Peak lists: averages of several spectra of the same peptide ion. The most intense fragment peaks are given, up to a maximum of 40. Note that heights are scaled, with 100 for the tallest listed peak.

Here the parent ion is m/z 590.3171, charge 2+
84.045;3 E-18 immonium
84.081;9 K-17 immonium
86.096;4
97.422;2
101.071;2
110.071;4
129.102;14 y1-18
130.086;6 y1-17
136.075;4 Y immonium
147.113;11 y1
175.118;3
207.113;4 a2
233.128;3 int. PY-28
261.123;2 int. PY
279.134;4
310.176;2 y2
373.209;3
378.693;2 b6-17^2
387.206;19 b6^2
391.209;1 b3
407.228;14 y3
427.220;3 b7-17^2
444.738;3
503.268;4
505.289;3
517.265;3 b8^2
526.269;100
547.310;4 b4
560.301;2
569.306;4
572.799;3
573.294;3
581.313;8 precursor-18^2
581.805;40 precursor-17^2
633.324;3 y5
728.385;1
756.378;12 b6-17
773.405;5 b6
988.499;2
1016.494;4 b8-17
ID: AYRRPEPYK
ID confidence: 99%
Could also be: none
Modified residues: none
Chemical formula: C54H82N16O14
Residues whose order the peaks leave open: A1-R3, P5-E6

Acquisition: This sample is of Escherichia coli origin. Fragmentation type: HCD.